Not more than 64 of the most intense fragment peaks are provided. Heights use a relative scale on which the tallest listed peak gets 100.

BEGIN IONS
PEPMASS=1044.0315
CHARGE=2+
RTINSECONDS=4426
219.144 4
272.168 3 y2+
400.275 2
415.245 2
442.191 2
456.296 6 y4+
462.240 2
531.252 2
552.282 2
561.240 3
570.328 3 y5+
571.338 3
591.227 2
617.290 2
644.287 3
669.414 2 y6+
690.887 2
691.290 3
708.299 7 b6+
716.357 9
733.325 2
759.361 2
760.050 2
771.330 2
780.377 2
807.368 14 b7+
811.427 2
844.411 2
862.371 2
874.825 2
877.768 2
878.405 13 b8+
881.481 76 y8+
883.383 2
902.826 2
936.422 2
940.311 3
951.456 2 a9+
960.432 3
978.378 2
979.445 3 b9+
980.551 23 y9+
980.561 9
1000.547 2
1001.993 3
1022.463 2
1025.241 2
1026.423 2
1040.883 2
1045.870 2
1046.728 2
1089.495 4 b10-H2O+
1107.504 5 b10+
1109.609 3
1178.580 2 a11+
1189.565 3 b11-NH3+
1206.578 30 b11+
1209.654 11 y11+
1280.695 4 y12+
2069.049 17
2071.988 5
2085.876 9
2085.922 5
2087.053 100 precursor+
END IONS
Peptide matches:
* VFVDSC[Carbamidomethyl]VATQVPDVNALPR [uncertain]
* VFVDSC[Carbamidomethyl]VATQVPDVNAIPR [uncertain]
The I/L forms fit the peaks equally well.
Measured neutral mass: 2086.048 Da

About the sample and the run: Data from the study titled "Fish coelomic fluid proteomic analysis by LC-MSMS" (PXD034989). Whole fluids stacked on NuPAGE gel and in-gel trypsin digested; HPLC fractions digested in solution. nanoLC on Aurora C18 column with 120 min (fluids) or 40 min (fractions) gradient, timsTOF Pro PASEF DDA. The peptides come from proteins digested with trypsin. Instrument: timsTOF Pro.